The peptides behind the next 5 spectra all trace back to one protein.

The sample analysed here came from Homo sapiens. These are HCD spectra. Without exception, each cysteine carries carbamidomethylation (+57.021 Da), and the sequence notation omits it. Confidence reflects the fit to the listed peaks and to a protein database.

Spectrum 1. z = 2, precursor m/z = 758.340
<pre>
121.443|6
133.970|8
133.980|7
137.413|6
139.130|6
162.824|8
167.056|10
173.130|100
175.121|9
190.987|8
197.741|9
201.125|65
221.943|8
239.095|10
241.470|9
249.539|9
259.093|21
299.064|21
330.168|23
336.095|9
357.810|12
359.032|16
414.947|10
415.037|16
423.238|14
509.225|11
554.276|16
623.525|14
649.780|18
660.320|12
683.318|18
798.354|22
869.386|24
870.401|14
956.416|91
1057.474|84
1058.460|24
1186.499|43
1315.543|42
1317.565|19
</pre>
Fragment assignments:
175.121: y1 +R
423.238: y3 +TF
554.276: y4 +M
683.318: y5 +E
798.354: y6 +D
869.386: y7 +A
956.416: y8 +S
1057.474: y9 +T
1186.499: y10 +E
1315.543: y11 +Q(deam)
201.125: b2 +SL
330.168: b3 +Q(deam)
649.780: y11-NH3++
173.130: a2
259.093: int(Q(deam)E)
Plausible peptides:
- SLQ(deam)ETSADEMTFR 0.99

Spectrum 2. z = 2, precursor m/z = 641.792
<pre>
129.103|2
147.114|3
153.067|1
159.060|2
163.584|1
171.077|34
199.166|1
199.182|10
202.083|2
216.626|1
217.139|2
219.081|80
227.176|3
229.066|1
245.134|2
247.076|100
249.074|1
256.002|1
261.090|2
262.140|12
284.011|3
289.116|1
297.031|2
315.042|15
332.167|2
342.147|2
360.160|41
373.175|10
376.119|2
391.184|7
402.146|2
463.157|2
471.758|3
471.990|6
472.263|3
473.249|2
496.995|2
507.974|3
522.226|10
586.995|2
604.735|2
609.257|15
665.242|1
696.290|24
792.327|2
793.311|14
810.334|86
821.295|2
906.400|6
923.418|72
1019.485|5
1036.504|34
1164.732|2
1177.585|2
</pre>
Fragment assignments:
147.114: y1 +K
262.140: y2 +D
391.184: y3 +E
522.226: y4 +M
609.257: y5 +S
696.290: y6 +S
810.334: y7 +N
923.418: y8 +L
1036.504: y9 +L
247.076: b2 +N(deam)M
360.160: b3 +L
473.249: b4 +L
129.103: y1-H2O
373.175: y3-H2O
792.327: y7-H2O
793.311: y7-NH3
906.400: y8-NH3
1019.485: y9-NH3
229.066: b2-H2O
342.147: b3-H2O
219.081: a2
332.167: a3
199.182: int(LL-CO)
202.083: int(NS)
217.139: int(ML-CO)
227.176: int(LL)
245.134: int(ML)
261.090: int(ME)
289.116: int(NSS)
376.119: int(MED)
472.263: int(MLLN)
Plausible peptides:
- N(deam)MLLNSSMEDK 0.99

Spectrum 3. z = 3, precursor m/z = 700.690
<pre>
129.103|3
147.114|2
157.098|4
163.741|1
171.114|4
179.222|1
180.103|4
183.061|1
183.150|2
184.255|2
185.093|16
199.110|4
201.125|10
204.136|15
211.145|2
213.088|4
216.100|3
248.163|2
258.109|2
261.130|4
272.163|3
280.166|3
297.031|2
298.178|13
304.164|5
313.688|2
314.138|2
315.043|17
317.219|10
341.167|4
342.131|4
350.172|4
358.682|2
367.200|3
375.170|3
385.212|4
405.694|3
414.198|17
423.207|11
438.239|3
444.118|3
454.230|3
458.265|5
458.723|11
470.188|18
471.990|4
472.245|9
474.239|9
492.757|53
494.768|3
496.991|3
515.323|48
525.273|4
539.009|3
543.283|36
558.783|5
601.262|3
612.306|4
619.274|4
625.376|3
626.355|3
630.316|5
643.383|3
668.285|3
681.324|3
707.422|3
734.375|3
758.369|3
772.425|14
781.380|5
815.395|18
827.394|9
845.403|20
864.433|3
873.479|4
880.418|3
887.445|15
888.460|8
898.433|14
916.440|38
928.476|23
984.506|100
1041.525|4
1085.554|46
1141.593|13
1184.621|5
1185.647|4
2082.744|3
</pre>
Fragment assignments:
147.114: y1 +K
204.136: y2 +G
317.219: y3 +L
515.323: y5 +PT
643.383: y6 +Q
772.425: y7 +E
887.445: y8 +D
984.506: y9 +P
492.757: y9++
1085.554: y10 +T
1184.621: y11 +V
185.093: b2 +SP
298.178: b3 +L
385.212: b4 +S
472.245: b5 +S
543.283: b6 +A
630.316: b7 +S
845.403: b9 +SQ
916.440: b10 +A
129.103: y1-H2O
201.125: y4-NH3++
625.376: y6-H2O
626.355: y6-NH3
280.166: b3-H2O
367.200: b4-H2O
454.230: b5-H2O
525.273: b6-H2O
612.306: b7-H2O
827.394: b9-H2O
898.433: b10-H2O
157.098: a2
171.114: int(AV)
183.150: int(PL-CO)
199.110: int(TP)
211.145: int(PL)
213.088: int(PD)
216.100: int(SQ)
258.109: int(EQ)
272.163: int(AVT)
314.138: int(TPD)
342.131: int(PDE)
470.188: int(PDEQ)
Plausible peptides:
- SPLSSASSQAVTPDEQPTLGK 0.99

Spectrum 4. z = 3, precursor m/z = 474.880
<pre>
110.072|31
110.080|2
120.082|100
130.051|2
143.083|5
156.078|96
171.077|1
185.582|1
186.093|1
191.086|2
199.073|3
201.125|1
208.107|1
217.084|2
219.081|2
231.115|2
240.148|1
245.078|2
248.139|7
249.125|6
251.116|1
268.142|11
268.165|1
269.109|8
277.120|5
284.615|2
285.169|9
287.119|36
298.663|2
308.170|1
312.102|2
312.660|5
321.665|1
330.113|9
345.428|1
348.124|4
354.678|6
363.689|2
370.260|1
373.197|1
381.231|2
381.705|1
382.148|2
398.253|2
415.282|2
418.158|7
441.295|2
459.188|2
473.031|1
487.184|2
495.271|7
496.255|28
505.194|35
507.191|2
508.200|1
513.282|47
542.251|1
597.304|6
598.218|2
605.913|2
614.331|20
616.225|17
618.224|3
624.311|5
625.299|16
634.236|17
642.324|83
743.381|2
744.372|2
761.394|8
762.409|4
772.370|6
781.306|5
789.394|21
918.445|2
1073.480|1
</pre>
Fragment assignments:
156.078: y1 +H
287.119: y2 +M
418.158: y3 +M
505.194: y4 +S
634.236: y5 +E
781.306: y6 +F
285.169: b2 +QR
398.253: b3 +I
513.282: b4 +D
642.324: b5 +E
321.665: b5++
789.394: b6 +F
918.445: b7 +E
269.109: y2-H2O
487.184: y4-H2O
616.225: y5-H2O
382.148: y6-H2O++
268.142: b2-NH3
381.231: b3-NH3
495.271: b4-H2O
496.255: b4-NH3
248.139: b4-H2O++
624.311: b5-H2O
625.299: b5-NH3
312.660: b5-H2O++
772.370: b6-NH3
370.260: a3
614.331: a5
761.394: a6
191.086: int(SM-CO)
199.073: int(ES-H2O)
217.084: int(ES)
219.081: int(SM)
245.078: int(DE)
249.125: int(EF-CO)
277.120: int(EF)
330.113: int(ESM-H2O)
348.124: int(ESM)
110.072: imm(H)
120.082: imm(F)
Plausible peptides:
- QRIDEFESMMH 0.99

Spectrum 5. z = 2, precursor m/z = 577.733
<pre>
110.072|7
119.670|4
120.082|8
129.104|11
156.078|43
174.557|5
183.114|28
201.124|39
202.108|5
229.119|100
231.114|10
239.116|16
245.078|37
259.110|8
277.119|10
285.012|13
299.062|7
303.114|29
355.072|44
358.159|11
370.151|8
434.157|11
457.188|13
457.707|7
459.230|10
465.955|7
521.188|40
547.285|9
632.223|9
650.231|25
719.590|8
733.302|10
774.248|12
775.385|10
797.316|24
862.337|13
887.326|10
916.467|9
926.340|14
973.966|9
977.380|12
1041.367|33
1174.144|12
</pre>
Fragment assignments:
156.078: y1 +H
303.114: y2 +M(ox)
434.157: y3 +M
521.188: y4 +S
650.231: y5 +E
926.340: y7 +EF
1041.367: y8 +D
229.119: b2 +ID
358.159: b3 +E
239.116: y2-CH4SO
457.188: y4-CH4SO
632.223: y5-H2O
733.302: y6-CH4SO
201.124: a2
245.078: int(DE)
259.110: int(EF-H2O)
277.119: int(EF)
110.072: imm(H)
120.082: imm(F)
Plausible peptides:
- IDEFESMM(ox)H 0.98

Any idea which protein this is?
Ermin (ERMN, Q8TAM6).

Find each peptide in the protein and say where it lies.
NMLLNSSMEDK (67-77), SLQETSADEMTFR (98-110), SPLSSASSQAVTPDEQPTLGK (226-246), QRIDEFESMMH (273-283), IDEFESMMH (275-283).

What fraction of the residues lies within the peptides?
56/284 residues (20%).